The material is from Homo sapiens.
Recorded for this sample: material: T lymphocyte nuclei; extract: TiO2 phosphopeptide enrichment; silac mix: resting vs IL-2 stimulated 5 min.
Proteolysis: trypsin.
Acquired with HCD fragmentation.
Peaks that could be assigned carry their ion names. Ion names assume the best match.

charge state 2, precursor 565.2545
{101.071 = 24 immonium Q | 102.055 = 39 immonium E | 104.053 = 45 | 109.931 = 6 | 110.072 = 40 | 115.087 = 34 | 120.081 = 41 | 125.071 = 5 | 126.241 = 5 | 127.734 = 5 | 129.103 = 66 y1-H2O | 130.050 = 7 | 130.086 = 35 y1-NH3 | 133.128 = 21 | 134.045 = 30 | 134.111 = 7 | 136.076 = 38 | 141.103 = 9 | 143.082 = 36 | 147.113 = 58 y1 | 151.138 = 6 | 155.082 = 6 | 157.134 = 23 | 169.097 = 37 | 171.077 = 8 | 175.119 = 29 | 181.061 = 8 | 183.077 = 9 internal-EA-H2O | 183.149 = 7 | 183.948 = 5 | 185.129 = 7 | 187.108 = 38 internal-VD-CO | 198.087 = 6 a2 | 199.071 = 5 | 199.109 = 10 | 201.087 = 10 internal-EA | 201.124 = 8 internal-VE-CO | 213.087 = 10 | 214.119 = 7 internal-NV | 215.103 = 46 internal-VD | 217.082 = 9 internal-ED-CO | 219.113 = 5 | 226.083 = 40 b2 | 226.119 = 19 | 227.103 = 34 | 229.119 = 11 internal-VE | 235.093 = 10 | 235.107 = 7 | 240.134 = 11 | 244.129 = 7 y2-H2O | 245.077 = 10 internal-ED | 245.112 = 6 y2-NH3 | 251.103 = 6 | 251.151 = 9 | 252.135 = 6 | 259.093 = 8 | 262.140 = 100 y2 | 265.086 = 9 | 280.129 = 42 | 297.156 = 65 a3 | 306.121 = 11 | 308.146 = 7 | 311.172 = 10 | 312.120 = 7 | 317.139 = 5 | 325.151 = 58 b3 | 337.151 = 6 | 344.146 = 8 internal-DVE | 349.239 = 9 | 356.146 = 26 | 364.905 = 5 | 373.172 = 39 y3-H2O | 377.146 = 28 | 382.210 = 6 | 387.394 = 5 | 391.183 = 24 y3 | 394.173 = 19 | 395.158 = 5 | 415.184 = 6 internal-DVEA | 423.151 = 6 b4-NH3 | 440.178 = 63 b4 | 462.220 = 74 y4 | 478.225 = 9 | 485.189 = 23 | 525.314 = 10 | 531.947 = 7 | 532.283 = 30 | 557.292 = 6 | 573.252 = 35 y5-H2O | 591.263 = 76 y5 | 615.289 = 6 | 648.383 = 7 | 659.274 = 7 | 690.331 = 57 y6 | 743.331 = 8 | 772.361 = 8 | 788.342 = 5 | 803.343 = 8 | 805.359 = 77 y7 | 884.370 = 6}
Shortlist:
* (-17.03)-QNVDVEAEDK - secure
Modifications: cyclisation to pyroglutamate on the N-terminus; Chemical formula: C46H72N12O21; Precursor mass error: +0.8 ppm; Bonds covered: 8 of 9; From protein: E3 ubiquitin-protein ligase MIB1 (MIB1, Q86YT6); Taxon: Homo sapiens; Precursor neutral mass: 1128.494 Da; Residues whose order the peaks leave open: Q1-N2